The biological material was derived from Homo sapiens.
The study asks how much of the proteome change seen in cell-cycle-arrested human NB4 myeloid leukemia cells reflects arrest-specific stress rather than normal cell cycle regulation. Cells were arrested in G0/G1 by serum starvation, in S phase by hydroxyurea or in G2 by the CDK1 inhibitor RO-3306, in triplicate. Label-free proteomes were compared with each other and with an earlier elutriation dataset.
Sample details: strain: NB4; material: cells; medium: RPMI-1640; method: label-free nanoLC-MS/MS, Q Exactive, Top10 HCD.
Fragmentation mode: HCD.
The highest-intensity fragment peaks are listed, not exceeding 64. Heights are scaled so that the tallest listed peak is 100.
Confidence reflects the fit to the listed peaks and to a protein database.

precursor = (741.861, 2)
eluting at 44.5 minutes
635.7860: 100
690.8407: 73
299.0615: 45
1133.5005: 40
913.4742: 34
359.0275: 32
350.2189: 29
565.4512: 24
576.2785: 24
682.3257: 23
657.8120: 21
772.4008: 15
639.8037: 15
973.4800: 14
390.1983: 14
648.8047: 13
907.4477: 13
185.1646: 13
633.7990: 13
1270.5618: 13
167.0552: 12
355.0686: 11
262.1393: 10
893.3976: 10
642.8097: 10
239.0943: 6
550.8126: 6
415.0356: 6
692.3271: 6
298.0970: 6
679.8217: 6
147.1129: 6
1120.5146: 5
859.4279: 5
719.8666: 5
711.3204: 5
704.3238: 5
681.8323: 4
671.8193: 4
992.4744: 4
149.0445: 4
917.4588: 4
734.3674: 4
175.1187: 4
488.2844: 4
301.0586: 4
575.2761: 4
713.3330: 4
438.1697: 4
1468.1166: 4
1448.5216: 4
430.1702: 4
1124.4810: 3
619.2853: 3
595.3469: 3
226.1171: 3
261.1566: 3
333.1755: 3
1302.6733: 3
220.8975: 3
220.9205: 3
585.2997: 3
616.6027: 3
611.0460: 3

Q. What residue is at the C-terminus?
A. Lysine [K].

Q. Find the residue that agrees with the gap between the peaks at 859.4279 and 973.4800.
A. The gap comes to 114.0521. The residue that fits is asparagine (N), residue mass 114.0429.

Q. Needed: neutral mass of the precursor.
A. 1481.707 Da, obtained as 2 × (m/z − 1.00728).

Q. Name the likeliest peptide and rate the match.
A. VIHC(cam)NSPVWGADK [almost certain]

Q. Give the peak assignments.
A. y(1) at 147.11; a(2) at 185.16; y(2) at 262.14; y(3) at 333.18; b(3) at 350.22; y(4) at 390.20; int(WGAD) at 430.17; y(5) at 576.28; y(11)^2 at 635.79; y(12)^2 at 692.33; b(6) at 711.32; y(7) at 772.40; y(8) at 859.43; b(8) at 907.45; y(9) at 973.48; y(10) at 1133.50; y(11) at 1270.56

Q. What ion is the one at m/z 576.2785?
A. What appears at m/z 576.2785 is y(5), namely the last 5 residues (WGADK), charge 1+.

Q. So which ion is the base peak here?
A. m/z 635.7860 is identified as y(11)^2, representing the last 11 residues (HCNSPVWGADK), charge 2+.

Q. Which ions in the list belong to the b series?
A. b3, b6 and b8.